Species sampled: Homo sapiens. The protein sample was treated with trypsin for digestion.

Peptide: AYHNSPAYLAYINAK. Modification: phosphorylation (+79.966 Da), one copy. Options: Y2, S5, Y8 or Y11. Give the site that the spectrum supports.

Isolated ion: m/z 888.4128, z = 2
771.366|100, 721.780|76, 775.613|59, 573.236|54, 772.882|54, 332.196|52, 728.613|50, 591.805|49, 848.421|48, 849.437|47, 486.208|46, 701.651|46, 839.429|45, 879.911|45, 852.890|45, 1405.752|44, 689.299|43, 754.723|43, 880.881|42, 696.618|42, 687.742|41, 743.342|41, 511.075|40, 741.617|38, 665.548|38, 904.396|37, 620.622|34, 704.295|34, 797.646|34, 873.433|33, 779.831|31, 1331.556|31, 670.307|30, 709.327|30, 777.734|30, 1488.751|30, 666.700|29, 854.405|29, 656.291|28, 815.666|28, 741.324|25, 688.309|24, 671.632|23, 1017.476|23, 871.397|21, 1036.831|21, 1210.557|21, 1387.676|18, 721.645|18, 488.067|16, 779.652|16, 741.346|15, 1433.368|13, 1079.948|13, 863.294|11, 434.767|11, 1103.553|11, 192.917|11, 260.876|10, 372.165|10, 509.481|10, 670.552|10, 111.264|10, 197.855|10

The peptide is AYHNSPAYLAY(+79.97)INAK, with the modification on Y11. A modification at Y11 accounts for y5 at 688.309, b8 at 904.396 and b9 at 1017.476, whereas one at Y8 does not. Localization to Y11 is in line with b5 at 573.236, b6 at 670.307 and b8 at 904.396; localization to S5 is not. The ion evidence from b4 at 486.208, b5 at 573.236 and y13^2+ at 771.366 matches a modified Y11 and not a modification on Y2.

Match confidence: 99%
Peaks accounted for: {"332.20": "y3", "688.31": "y5", "771.37": "y13^2+", "852.89": "y14^2+", "372.17": "b3", "486.21": "b4", "573.24": "b5", "670.31": "b6", "741.32": "b7", "904.40": "b8", "1017.48": "b9", "1331.56": "b11", "779.83": "b13^2+", "839.43": "precursor-H3PO4^2+", "879.91": "precursor-NH3^2+"}